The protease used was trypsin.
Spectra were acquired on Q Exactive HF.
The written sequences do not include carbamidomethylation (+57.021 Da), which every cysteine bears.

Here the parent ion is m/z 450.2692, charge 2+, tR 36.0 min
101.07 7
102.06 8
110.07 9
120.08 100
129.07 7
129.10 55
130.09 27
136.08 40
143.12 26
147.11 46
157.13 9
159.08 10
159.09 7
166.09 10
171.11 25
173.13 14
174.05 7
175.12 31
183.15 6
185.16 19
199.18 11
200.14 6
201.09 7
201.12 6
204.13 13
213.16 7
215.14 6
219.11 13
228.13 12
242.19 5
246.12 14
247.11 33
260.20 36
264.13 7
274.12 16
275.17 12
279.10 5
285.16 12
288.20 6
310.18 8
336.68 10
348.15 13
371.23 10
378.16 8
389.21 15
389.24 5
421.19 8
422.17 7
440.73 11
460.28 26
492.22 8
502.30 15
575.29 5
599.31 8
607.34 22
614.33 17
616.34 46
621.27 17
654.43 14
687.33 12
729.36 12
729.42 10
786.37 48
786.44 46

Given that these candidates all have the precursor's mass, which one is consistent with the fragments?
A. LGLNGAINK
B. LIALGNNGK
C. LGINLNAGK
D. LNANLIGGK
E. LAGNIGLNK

C fits best.

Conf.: secure
Peaks accounted for: {"147.11": "y1", "204.13": "y2", "275.17": "y3", "389.21": "y4", "502.30": "y5", "616.34": "y6", "729.42": "y7", "786.44": "y8", "171.11": "b2", "129.10": "y1-H2O", "130.09": "y1-NH3", "599.31": "y6-NH3", "143.12": "a2", "285.16": "internal-GIN"}